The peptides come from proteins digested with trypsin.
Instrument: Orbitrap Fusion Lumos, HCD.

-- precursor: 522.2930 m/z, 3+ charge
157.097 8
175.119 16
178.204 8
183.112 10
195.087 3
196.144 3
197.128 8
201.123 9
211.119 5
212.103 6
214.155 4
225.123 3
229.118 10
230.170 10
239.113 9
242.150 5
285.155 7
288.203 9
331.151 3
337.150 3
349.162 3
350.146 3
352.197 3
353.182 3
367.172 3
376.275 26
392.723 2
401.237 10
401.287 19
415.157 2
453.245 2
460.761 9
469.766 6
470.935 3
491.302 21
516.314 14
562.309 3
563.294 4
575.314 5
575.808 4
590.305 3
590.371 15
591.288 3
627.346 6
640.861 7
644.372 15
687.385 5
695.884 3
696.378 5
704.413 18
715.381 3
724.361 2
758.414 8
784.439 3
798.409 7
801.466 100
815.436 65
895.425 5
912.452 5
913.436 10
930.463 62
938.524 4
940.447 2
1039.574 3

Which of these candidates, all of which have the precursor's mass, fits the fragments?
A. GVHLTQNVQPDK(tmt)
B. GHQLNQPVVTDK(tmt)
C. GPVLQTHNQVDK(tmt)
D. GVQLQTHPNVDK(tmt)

Select D (GVQLQTHPNVDK(tmt)). Count the b and y ions that match: 3 for A, 3 for B, 3 for C and 13 for D.

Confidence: 99%
Assigned peaks:
157.097 → b2
211.119 → int(TH-28)
212.103 → int(PN)
214.155 → int(QL-28)
230.170 → intact tag
239.113 → int(TH)
242.150 → int(QL)
285.155 → b3
349.162 → int(HPN)
367.172 → int(QTH)
376.275 → y1
392.723 → y5-17^2
401.237 → y5^2
460.761 → y6-18^2
469.766 → y6^2
491.302 → y2
575.314 → y8-18^2
575.808 → y8-17^2
590.371 → y3
627.346 → b6
640.861 → y9^2
687.385 → y4-17
695.884 → y10-18^2
696.378 → y10-17^2
704.413 → y4
784.439 → y5-17
801.466 → y5
938.524 → y6
1039.574 → y7